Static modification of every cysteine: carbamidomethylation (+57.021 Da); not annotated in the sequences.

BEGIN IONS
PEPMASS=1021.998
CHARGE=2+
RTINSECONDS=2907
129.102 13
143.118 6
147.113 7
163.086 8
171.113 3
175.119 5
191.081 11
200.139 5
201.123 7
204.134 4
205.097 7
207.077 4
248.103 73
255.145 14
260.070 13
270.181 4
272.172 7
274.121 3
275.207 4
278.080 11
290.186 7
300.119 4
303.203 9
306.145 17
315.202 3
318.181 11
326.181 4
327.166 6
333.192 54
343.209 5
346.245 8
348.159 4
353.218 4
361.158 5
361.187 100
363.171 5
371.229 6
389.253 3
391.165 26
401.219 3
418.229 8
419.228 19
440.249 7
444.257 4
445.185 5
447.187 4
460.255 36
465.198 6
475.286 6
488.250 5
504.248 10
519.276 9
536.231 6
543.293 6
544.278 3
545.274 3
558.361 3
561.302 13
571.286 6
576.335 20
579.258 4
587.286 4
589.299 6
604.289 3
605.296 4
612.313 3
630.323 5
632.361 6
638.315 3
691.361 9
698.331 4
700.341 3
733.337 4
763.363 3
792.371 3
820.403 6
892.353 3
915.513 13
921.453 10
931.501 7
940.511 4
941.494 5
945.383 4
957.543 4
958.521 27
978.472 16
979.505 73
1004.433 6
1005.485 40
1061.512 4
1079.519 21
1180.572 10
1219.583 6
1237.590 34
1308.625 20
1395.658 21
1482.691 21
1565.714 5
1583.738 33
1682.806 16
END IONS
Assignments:
  147.113 y1 +K
  275.207 y2 +K
  346.245 y3 +A
  475.286 y4 +E
  576.335 y5 +T
  691.361 y6 +D
  820.403 y7 +E
  921.453 y8 +T
  1079.519 y10 +GT
  1180.572 y11 +T
  1237.590 y12 +G
  1308.625 y13 +A
  1395.658 y14 +S
  698.331 y14++
  1482.691 y15 +S
  1583.738 y16 +T
  792.371 y16++
  1682.806 y17 +V
  191.081 b1 +(carb)-F
  248.103 b2 +G
  361.187 b3 +I
  460.255 b4 +V
  561.302 b5 +T
  129.102 y1-H2O
  1061.512 y10-H2O
  1219.583 y12-H2O
  733.337 y15-NH3++
  1565.714 y16-H2O
  543.293 b5-H2O
  630.323 b6-H2O
  163.086 a1
  333.192 a3
  143.118 int. GI-CO
  171.113 int. GI
  200.139 int. AK
  201.123 int. VT
  270.181 int. GIV
  371.229 int. GIVT
Potential peptides:
1. (carb)-FGIVTSSAGTGTTEDTEAKK - very high, 98%
Modifications: carbamylation on the N-terminus
Share of listed intensity explained: 54%
Species: Homo sapiens
Observed mass: 2041.981 Da
Order not shown by the fragments: G11-T12

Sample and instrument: Sampled organism(s): Homo sapiens. Sample details: clinical group: histologically normal; time: adult; material: CD4+ T cells; extract: basic reversed-phase peptide fractionation; method: basic reversed-phase fractionation, LTQ Orbitrap Elite; fraction: 06. Proteolysis was carried out with trypsin. Ions fragmented via HCD.